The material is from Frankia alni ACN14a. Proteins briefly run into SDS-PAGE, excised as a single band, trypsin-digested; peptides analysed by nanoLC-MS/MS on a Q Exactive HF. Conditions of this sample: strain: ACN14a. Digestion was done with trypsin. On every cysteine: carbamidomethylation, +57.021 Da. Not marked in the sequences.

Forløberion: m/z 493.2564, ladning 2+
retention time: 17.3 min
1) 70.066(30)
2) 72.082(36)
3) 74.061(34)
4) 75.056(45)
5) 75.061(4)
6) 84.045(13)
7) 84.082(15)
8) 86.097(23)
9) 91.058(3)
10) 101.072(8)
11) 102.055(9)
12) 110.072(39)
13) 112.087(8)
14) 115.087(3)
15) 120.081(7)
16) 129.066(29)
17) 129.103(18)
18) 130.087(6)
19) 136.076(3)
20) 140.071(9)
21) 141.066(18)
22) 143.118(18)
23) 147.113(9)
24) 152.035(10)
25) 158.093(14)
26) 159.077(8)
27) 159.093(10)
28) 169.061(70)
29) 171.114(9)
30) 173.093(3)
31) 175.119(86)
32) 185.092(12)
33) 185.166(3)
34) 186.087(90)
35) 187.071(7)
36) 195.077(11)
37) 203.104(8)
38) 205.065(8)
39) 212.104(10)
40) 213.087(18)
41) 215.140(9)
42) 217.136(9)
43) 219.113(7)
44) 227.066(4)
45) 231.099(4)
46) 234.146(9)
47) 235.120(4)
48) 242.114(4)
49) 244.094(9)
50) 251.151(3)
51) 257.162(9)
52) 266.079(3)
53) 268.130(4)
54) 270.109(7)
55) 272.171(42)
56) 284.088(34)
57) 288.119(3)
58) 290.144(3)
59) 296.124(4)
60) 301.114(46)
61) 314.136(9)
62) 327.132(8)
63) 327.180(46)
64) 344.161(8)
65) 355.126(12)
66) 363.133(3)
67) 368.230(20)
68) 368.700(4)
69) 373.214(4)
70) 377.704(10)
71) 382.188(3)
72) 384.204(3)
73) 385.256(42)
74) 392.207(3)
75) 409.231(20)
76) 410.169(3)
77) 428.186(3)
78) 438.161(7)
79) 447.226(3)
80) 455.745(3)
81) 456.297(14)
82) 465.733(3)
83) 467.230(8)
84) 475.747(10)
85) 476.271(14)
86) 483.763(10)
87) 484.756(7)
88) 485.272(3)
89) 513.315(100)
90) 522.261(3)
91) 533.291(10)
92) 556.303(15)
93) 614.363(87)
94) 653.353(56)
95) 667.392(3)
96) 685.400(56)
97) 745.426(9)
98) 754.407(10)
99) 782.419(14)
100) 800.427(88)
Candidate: GQDATGAPLR
Conf.: secure, 99%
Calculated monoisotopic mass: 984.4989 Da | Intensity explained: 58% | Protein match: Peptide deformylase (def, Q0RUN7) | Position in protein: 156-165 | Taxon: Frankia alni | Precursor neutral mass: 984.498 Da | Order not fixed by the main ion series: G1-Q2, P8-L9
Peak labels: 70.066 is immonium P; 74.061 is immonium T; 84.045 is immonium Q-NH3; 86.097 is immonium L/I; 101.072 is immonium Q; 112.087 is immonium R-NH3; 129.066 is int GA; 141.066 is int TG-H2O; 158.093 is a(2); 159.077 is int TG; 169.061 is b(2)-NH3; 173.093 is int AT; 175.119 is y(1); 186.087 is b(2); 187.071 is int DA; 244.094 is int QD; 257.162 is y(5) 2+; 270.109 is int DAT-H2O; 284.088 is b(3)-NH3; 288.119 is int DAT; 301.114 is b(3); 355.126 is b(4)-NH3; 368.230 is y(3)-NH3; 385.256 is y(3); 392.207 is y(8)-NH3 2+; 455.745 is y(9)-H2O 2+; 456.297 is y(4); 513.315 is y(5); 614.363 is y(6); 667.392 is y(7)-H2O; 685.400 is y(7); 782.419 is y(8)-H2O; 800.427 is y(8)